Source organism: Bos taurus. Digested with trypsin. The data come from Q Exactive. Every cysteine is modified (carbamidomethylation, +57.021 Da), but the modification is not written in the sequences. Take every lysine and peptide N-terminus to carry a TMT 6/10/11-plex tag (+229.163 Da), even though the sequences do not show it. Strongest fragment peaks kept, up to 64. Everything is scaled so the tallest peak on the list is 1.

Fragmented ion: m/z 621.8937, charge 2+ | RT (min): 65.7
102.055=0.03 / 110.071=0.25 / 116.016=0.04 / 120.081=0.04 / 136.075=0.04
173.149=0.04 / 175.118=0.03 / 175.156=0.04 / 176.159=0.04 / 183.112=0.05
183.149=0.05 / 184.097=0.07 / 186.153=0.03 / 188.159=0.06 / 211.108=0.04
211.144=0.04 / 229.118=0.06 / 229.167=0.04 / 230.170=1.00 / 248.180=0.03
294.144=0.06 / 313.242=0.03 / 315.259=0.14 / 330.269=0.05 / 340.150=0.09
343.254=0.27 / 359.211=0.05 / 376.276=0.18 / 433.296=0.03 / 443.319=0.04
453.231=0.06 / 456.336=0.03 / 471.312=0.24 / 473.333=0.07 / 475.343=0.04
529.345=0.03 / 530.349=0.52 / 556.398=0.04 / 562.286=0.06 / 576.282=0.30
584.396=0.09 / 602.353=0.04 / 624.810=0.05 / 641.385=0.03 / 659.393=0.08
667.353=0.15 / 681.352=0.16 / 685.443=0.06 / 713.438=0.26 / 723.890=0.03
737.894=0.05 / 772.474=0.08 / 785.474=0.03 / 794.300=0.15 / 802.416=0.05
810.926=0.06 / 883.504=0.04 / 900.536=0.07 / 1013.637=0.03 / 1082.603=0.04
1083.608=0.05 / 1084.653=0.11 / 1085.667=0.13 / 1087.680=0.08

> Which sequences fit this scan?
LQLEPGK (firm)

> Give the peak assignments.
102.055 (immonium E); 230.170 (intact tag); 315.259 (a1); 343.254 (b1); 376.276 (y1); 433.296 (y2); 443.319 (a2); 471.312 (b2); 530.349 (y3); 556.398 (a3); 584.396 (b3); 641.385 (y4-H2O); 659.393 (y4); 685.443 (a4); 713.438 (b4); 772.474 (y5); 883.504 (y6-NH3); 900.536 (y6)

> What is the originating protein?
Complement C4 (C4, P01030), residues 1672 to 1678 (not unique: other genes encoding it, 1).